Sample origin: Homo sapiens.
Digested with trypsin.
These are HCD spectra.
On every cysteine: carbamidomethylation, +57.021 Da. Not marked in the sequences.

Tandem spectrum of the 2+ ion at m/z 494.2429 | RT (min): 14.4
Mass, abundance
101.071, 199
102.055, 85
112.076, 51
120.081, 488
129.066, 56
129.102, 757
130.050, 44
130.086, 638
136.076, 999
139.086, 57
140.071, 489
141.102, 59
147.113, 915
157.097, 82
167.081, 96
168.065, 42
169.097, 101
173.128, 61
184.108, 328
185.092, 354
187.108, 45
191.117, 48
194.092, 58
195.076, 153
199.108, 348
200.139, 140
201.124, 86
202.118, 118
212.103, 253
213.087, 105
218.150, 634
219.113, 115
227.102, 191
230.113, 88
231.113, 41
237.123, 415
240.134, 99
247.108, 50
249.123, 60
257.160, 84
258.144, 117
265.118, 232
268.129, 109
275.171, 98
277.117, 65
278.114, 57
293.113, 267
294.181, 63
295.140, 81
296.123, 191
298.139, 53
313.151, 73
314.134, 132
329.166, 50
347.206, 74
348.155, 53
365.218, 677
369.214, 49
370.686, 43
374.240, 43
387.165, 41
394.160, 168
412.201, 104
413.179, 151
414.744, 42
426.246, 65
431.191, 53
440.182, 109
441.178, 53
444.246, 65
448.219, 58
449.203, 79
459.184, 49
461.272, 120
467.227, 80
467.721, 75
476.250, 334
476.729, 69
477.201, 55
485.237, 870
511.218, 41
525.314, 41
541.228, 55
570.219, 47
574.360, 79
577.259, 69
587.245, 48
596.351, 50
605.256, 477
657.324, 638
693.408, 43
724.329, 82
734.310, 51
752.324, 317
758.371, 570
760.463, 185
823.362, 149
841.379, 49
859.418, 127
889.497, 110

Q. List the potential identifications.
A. QTTYEFAK
Posterior probability: 99%
Competing matches: none in contention

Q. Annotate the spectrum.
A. 136.076 immonium Y; 147.113 y1; 485.237 precursor-H2O++; 129.102 y1-H2O; 365.218 y3; 657.324 y5; 130.086 y1-NH3; 218.150 y2; 758.371 y6; 120.081 immonium F; 605.256 b5-H2O; 237.123 TY-CO internal; 476.250 y4-H2O; 752.324 b6-H2O; 293.113 YE internal; 212.103 b2-H2O; 265.118 TY internal; 101.071 a1; 394.160 TYE internal; 823.362 b7-H2O; 200.139 y2-H2O; 314.134 b3-NH3; 859.418 y7; 202.118 a2; 219.113 FA internal; 440.182 YEF internal; 213.087 b2-NH3; 230.113 b2; 201.124 y2-NH3; 102.055 immonium E; 347.206 y3-H2O; 313.151 b3-H2O; 277.117 EF internal; 249.123 EF-CO internal; 477.201 b4-NH3; 541.228 TYEF internal; 348.155 EFA internal; 247.108 TY-H2O internal; 329.166 y5++; 841.379 b7; 191.117 FA-CO internal; 370.686 y6-H2O++; 511.218 YEFA internal
Probable co-eluting peptide: PESVISVQK (2+), giving 227.102 b2; 275.171 y2; 374.240 y3; 461.272 y4; 574.360 y5; 889.497 y8